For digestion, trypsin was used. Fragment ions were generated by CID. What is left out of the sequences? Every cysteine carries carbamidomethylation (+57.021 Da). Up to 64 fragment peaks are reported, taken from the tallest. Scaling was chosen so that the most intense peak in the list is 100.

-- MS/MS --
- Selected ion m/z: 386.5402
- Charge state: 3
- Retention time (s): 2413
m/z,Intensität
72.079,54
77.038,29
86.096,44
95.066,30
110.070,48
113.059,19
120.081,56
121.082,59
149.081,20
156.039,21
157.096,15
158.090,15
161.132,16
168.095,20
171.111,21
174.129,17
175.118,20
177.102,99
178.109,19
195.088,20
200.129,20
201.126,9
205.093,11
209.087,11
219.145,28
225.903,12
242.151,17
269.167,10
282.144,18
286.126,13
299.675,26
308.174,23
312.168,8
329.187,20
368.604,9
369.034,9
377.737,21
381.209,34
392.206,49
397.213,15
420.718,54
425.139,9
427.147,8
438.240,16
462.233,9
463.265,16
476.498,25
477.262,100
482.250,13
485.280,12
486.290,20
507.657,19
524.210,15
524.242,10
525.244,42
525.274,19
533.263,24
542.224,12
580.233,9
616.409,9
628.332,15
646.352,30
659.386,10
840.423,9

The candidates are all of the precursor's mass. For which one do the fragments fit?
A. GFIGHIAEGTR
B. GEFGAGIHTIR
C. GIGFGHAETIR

The answer is GFIGHIAEGTR, option A. The b and y ions that match come to 9 for A, 1 for B and 3 for C.

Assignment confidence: 0.99
Fragment annotation:
mz,ion
477.262,y9²⁺
177.102,a2
120.081,imm F
420.718,y8²⁺
392.206,y7²⁺
110.070,imm H
86.096,imm L/I
646.352,y6
533.263,y5
175.118,y1
628.332,y6-H2O
158.090,y1-NH3
205.093,b2
840.423,y8
462.233,y4